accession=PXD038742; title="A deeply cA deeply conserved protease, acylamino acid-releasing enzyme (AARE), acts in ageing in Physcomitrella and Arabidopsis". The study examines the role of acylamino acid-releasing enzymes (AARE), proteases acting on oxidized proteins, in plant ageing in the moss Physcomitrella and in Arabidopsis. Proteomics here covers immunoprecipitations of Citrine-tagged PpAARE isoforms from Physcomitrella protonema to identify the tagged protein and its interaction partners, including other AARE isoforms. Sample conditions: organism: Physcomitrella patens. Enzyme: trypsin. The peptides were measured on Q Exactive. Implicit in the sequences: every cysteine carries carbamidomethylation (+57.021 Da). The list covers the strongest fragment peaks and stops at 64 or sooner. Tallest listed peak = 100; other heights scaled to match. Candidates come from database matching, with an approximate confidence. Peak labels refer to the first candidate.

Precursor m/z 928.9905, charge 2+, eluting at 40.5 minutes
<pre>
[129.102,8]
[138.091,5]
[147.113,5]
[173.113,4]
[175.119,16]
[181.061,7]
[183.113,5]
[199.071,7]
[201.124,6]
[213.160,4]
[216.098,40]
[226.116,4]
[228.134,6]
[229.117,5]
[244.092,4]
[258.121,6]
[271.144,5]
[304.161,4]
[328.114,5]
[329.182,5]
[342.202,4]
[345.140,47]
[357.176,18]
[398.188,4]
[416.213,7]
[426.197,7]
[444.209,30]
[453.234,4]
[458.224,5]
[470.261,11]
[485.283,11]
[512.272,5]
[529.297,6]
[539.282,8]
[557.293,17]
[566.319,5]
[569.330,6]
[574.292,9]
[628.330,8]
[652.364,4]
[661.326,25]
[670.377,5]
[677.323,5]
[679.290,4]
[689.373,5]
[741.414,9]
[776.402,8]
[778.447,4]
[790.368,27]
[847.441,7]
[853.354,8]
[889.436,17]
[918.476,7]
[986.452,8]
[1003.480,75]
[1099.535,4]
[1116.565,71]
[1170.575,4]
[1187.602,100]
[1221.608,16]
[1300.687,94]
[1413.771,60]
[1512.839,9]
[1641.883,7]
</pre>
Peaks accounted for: 175.119 -> y1, 304.161 -> y2, 574.292 -> y5, 661.326 -> y6, 790.368 -> y7, 889.436 -> y8, 1003.480 -> y9, 1116.565 -> y10, 1187.602 -> y11, 1300.687 -> y12, 1413.771 -> y13, 1512.839 -> y14, 1641.883 -> y15, 216.098 -> b2, 345.140 -> b3, 444.209 -> b4, 557.293 -> b5, 670.377 -> b6, 741.414 -> b7, 986.452 -> y9-NH3, 1099.535 -> y10-NH3, 1170.575 -> y11-NH3, 199.071 -> b2-NH3, 328.114 -> b3-NH3, 426.197 -> b4-H2O, 539.282 -> b5-H2O, 652.364 -> b6-H2O, 416.213 -> a4, 529.297 -> a5, 201.124 -> internal EV-CO, 213.160 -> internal VI, 228.134 -> internal IN, 229.117 -> internal EV, 342.202 -> internal EVI, 357.176 -> internal QEV, 470.261 -> internal QEVI
Candidate: SQEVILAINVESGNVER
Chance of being right: 99%
Could also be: nothing close
Error: +1.3 ppm
Matched intensity: 82%
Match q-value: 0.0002
Measured neutral mass: 1855.966 Da
Order not fixed by the main ion series: S1-Q2, G13-V15